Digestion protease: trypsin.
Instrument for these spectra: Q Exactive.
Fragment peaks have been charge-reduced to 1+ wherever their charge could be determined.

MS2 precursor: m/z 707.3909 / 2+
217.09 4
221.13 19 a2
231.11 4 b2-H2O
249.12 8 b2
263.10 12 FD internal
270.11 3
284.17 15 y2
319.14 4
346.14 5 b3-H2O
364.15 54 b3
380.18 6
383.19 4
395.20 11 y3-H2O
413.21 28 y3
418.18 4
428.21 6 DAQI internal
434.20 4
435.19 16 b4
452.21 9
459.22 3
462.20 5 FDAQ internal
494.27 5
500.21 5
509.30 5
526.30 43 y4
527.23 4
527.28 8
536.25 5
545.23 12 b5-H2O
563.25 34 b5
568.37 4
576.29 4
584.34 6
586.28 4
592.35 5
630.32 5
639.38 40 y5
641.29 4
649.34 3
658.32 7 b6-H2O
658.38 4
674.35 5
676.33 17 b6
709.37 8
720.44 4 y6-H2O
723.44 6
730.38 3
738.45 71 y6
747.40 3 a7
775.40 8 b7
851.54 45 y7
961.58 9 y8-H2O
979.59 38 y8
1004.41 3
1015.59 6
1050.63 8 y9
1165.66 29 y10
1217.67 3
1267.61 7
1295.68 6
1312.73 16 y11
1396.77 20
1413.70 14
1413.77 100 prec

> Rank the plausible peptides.
TFDAQIVIIEHK
Conf.: 99%

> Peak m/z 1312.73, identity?
m/z 1312.73 is y11: the last 11 residues (FDAQIVIIEHK), charge 1+.

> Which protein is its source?
Eukaryotic peptide chain release factor GTP-binding subunit ERF3A (GSPT1, P15170), residues 392 to 403.

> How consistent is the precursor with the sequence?
The error is +0.6 ppm relative to the theoretical m/z of 707.3905.